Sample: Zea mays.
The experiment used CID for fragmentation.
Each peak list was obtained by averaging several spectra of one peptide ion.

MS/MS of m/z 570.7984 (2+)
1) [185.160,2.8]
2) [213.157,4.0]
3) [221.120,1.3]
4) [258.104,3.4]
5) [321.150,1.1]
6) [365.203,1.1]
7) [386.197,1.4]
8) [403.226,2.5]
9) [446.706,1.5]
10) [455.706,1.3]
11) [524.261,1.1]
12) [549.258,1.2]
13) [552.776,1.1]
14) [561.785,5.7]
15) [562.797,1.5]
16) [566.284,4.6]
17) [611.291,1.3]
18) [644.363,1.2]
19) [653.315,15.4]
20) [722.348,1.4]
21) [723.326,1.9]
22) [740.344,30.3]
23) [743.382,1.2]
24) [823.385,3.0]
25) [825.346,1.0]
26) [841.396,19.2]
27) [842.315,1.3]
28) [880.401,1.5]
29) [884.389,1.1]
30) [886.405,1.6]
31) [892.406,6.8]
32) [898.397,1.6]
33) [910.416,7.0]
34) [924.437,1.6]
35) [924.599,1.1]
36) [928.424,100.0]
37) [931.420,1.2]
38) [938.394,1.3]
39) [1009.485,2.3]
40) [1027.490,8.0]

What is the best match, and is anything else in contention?
LVSTSSYLDR, 99%

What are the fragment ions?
{"y8": 928.424, "y6": 740.344, "y7": 841.396, "y5": 653.315, "y9": 1027.490, "y8-H2O": 910.416, "precursor-H2O^2+": 561.785, "y4": 566.284, "b2": 213.157, "y7-H2O": 823.385, "a2": 185.160, "y3": 403.226, "y9-H2O": 1009.485, "y6-NH3": 723.326, "y3-NH3": 386.197, "y8-H2O^2+": 455.706, "y4-NH3": 549.258}

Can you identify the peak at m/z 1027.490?
For m/z 1027.490, the assignment is y9: the last 9 residues (VSTSSYLDR), charge 1+.

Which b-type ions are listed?
b2.